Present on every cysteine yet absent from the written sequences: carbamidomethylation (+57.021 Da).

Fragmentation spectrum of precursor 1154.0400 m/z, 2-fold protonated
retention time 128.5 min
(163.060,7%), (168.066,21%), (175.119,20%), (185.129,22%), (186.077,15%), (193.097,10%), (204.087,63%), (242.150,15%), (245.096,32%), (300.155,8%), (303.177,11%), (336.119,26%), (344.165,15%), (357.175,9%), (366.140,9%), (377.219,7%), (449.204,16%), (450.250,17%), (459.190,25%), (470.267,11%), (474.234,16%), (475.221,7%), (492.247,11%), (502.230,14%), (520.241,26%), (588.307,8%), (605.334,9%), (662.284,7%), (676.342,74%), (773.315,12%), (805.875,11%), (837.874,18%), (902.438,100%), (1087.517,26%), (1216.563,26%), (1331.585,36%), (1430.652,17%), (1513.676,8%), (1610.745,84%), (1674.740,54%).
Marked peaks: 175.119: y1 +R, 303.177: y2 +Q, 450.250: y3 +F, 676.342: y5 +PE, 902.438: y7 +PE, 1087.517: y9 +GQ, 1216.563: y10 +E, 1331.585: y11 +D, 1430.652: y12 +V, 1674.740: y14 +PM(+15.99), 837.874: y14++, 185.129: b2 +AL, 242.150: b3 +G, 520.241: b5 +YD, 1610.745: y14-CH4SO, 805.875: y14-CH4SO++, 502.230: b5-H2O, 492.247: a5, 245.096: int. PM(+15.99), 336.119: int. GYD, 344.165: int. PM(+15.99)V, 449.204: int. LGYD, 459.190: int. PM(+15.99)VD
ID: ALGYDLPM(+15.99)VDEGQPEPEFQR [0.99]
Chemical formula: C101H151N25O35S
Calculated mass: 2306.0525 Da
Error: +5.6 ppm
Share of listed intensity explained: 75%
Backbone bonds with an ion: 13 of 19
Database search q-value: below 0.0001
Taxon: Caenorhabditis elegans
Precursor neutral mass: 2306.065 Da

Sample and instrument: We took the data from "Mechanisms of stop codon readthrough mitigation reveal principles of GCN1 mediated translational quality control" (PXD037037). Species listed for the study: Caenorhabditis elegans and Homo sapiens. Proteins were digested with trypsin. Instrument = Q Exactive HF; fragmentation = HCD.